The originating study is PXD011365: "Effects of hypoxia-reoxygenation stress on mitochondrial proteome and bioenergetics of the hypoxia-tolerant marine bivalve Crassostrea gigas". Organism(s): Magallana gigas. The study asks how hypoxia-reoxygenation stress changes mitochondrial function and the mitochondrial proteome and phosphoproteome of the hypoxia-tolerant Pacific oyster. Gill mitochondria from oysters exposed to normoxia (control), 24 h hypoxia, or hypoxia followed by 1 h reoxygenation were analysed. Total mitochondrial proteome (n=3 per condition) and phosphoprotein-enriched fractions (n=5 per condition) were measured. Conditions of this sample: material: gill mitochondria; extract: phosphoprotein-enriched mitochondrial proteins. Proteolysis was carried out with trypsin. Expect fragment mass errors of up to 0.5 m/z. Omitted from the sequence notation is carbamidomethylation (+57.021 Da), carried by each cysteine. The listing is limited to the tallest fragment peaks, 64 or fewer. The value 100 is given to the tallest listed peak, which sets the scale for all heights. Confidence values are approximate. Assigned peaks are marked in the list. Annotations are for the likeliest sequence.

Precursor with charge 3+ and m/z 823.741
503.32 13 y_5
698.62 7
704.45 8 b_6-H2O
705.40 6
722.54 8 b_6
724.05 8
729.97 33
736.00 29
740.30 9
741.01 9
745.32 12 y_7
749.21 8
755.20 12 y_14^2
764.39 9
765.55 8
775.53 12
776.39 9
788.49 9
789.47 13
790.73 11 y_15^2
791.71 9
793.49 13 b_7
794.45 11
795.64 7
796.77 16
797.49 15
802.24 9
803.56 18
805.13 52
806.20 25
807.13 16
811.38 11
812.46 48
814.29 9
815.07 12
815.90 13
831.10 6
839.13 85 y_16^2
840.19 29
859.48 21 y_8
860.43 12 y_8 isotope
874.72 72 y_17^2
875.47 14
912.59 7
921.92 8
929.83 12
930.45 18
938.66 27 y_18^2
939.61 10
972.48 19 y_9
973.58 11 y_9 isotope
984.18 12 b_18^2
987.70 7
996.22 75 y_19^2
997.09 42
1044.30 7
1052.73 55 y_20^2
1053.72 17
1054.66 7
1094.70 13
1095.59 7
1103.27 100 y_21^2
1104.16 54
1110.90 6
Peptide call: TYTLDQAPAAHNDVINNQGTLGR 99%
Modified residues: none
Chemical formula: C104H165N33O37
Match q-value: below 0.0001
Precursor neutral mass: 2468.201 Da
Residues whose order the peaks leave open: T1-Y2, A10-V14, N17-Q18, G19-R23